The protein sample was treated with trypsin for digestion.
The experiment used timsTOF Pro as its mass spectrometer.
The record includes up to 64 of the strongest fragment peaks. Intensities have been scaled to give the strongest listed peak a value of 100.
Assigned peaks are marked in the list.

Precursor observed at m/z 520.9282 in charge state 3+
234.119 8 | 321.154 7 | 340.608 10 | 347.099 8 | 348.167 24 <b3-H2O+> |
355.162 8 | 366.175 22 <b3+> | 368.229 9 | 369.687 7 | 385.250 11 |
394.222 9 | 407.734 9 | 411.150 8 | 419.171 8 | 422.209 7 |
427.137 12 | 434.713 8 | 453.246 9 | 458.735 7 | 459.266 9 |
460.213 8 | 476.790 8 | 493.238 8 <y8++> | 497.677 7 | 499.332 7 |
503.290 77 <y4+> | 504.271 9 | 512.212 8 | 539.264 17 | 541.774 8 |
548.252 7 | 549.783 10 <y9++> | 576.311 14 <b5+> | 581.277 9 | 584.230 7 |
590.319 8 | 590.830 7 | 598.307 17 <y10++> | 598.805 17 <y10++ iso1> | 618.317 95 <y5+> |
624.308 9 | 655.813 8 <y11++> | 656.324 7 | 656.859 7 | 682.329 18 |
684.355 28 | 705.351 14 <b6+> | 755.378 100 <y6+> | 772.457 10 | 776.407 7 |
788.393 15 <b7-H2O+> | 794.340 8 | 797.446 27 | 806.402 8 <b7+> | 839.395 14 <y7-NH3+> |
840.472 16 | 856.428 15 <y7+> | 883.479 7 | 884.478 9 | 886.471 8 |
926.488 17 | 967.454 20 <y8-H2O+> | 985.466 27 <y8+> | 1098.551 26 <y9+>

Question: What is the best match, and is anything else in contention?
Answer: HLDPLETHDTLNR - 0.99

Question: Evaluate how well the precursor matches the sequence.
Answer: A theoretical m/z of 520.9303 puts the error at -4.1 ppm.

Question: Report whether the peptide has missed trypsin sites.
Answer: None present.

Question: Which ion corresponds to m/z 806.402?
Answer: m/z 806.402 is b7+: the first 7 residues (HLDPLET), charge 1+.

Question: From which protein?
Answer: Apolipoprotein M (A0A8C7VQX7, Oncorhynchus mykiss), residues 105 to 117; number of other genes with the same peptide: 2.